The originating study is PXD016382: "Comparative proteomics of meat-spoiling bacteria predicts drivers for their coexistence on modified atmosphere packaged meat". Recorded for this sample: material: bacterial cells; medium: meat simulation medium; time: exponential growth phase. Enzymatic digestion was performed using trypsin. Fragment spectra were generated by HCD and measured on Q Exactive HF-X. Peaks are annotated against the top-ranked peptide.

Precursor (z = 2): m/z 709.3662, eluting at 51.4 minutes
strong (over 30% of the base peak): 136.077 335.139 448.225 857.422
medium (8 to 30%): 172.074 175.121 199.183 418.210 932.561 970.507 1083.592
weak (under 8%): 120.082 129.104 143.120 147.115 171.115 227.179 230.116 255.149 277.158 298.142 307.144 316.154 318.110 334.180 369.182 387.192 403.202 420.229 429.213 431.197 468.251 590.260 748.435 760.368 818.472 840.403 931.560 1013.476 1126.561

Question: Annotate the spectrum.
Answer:
y1	175.121
y4	418.210
y6	590.260
y8	760.368
y9	857.422
y9(2+)	429.213
y10	970.507
y11	1083.592
b2	172.074
b3	335.139
b4	448.225
b3-NH3	318.110
b4-NH3	431.197
a3	307.144
a4	420.229
internal GL-CO	143.120
internal GL	171.115
internal II-CO	199.183
internal II	227.179
internal YI	277.158
internal GYI	334.180
imm(Y)	136.077

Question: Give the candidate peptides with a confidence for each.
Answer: NGYIIPGLGDAGDR
Estimated probability: 0.99
Next best: n/a

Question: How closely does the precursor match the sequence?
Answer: The deviation from the calculated m/z of 709.3571 is +12.8 ppm.

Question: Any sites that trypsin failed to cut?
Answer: No missed sites.